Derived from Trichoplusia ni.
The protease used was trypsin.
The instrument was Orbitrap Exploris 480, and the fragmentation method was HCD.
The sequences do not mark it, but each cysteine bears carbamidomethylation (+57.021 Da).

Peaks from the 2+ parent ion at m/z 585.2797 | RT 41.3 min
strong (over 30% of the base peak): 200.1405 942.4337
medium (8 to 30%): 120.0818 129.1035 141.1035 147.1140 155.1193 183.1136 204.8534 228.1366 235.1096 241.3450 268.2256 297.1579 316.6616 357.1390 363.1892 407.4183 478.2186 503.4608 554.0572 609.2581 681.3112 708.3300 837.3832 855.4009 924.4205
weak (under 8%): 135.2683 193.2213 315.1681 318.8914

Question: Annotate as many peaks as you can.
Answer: 147.1140 [y1 +K] | 363.1892 [y3 +TD] | 478.2186 [y4 +D] | 609.2581 [y5 +M] | 708.3300 [y6 +V] | 855.4009 [y7 +F] | 942.4337 [y8 +S] | 228.1366 [b2 +NI] | 315.1681 [b3 +S] | 129.1035 [y1-H2O] | 837.3832 [y7-H2O] | 924.4205 [y8-H2O] | 297.1579 [b3-H2O] | 200.1405 [a2] | 235.1096 [int SF] | 120.0818 [Imm-F]

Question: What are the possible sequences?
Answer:
#1 NISFVMDTDK (99%)

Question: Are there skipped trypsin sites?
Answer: None were missed.

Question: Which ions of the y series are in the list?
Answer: y1, y3, y4, y5, y6, y7 and y8.

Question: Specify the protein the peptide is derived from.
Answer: Trafficking protein particle complex subunit 11 (LOC113505279, A0A7E5WSD9), residues 674 to 683.

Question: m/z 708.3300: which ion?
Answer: The peak at m/z 708.3300 comes from y6, that is, the last 6 residues (VMDTDK), charge 1+.